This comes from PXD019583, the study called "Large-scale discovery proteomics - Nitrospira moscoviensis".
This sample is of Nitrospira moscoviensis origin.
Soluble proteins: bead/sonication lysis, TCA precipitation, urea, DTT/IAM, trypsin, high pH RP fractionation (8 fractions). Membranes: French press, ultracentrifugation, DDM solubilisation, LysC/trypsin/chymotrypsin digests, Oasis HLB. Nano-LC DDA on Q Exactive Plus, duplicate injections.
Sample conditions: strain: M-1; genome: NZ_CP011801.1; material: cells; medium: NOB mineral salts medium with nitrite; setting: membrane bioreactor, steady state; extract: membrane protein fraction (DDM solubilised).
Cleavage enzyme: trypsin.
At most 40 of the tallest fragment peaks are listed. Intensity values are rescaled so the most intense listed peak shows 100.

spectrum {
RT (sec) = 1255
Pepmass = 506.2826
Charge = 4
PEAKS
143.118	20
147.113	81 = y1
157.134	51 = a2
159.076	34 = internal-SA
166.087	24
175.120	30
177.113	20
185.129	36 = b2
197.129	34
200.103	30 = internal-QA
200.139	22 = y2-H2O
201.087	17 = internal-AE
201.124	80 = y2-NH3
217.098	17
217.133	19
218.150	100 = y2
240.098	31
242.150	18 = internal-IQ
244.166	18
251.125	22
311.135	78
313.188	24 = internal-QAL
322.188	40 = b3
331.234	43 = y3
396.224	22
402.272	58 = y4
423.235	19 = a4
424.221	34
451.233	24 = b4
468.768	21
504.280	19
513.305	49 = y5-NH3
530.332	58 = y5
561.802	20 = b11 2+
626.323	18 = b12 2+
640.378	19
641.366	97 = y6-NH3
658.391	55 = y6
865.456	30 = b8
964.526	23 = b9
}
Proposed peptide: AIHEKSQAVSAEIQQALAK
Certainty: 99%
PTMs: none
Mass error: +5.3 ppm
Backbone bonds with an ion: 13 of 18
Species: Nitrospira moscoviensis
Neutral mass: 2021.101 Da
Stretches of unproven order: A1-I2, K5-A8, S10-A11